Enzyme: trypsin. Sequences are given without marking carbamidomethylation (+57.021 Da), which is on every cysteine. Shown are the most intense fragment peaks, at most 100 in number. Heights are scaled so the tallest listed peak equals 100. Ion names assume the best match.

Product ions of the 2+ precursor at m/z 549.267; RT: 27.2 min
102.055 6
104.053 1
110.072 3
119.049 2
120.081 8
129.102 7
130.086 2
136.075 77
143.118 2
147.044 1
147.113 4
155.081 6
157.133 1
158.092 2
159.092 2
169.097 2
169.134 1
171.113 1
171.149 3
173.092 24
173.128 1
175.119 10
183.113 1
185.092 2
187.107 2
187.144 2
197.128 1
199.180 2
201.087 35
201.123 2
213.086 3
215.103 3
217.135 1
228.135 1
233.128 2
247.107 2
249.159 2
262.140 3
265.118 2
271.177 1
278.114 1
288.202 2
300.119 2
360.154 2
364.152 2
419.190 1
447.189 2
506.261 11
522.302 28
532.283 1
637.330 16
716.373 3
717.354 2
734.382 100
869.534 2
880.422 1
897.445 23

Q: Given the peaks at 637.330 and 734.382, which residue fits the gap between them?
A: The spacing comes out at 97.052. That corresponds to proline (P), residue mass 97.053.

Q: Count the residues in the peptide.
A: Residues: 9.

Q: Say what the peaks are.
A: 175.119 -> y1 +R, 288.202 -> y2 +I, 522.302 -> y4 +SF, 637.330 -> y5 +D, 734.382 -> y6 +P, 897.445 -> y7 +Y, 201.087 -> b2 +AE, 364.152 -> b3 +Y, 158.092 -> y1-NH3, 271.177 -> y2-NH3, 716.373 -> y6-H2O, 717.354 -> y6-NH3, 880.422 -> y7-NH3, 173.092 -> a2, 185.092 -> internal PD-CO, 213.086 -> internal PD, 300.119 -> internal PDS, 447.189 -> internal PDSF, 102.055 -> imm. E, 120.081 -> imm. F, 136.075 -> imm. Y

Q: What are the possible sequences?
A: AEYPDSFIR (99%)

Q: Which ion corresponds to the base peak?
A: m/z 734.382: y6, the last 6 residues (PDSFIR), charge 1+.

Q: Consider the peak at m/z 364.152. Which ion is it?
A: Ion b3 is the peak at m/z 364.152: the first 3 residues (AEY), charge 1+.